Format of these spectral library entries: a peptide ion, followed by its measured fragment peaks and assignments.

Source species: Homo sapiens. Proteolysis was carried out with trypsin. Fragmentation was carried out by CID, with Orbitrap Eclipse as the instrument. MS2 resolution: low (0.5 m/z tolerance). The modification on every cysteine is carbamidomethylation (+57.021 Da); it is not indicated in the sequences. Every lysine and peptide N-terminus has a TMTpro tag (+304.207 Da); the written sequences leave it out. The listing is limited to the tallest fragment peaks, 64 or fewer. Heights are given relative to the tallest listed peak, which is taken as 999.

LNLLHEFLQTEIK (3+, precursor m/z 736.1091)
451.32	622	y1
452.36	108	y1 13C
512.96	386	b6++
548.35	106	?
564.42	538	y2
565.35	142	y2 13C
572.53	140	?
586.54	546	b7++
587.39	98	?
589.32	127	?
627.05	351	?
629.00	104	?
643.05	696	b8++
644.05	145	?
645.47	101	b3
662.54	102	?
665.36	206	?
670.66	108	?
679.10	120	?
687.15	141	?
691.50	151	?
692.26	108	?
693.22	566	y3
694.32	104	y3 13C
695.46	112	?
700.30	165	?
701.03	133	?
702.06	182	?
703.26	155	?
707.05	727	b9++
708.16	195	?
718.24	199	?
719.44	116	?
722.62	102	?
724.64	186	?
748.51	188	?
755.32	106	?
757.71	209	b10++
758.57	171	?
765.00	127	?
783.50	292	?
794.54	373	y4
795.50	130	y4 13C
803.05	128	?
813.26	414	?
814.09	197	?
822.19	999	b11++
823.00	163	?
831.07	107	?
864.60	116	?
869.72	100	?
878.80	821	b12++
879.58	120	?
880.43	110	?
881.38	119	?
883.50	196	?
887.59	103	?
904.82	168	?
905.56	122	?
909.28	102	?
922.45	229	y5
1026.35	129	?
1035.68	109	y6
1039.21	117	?
Probability: 0.99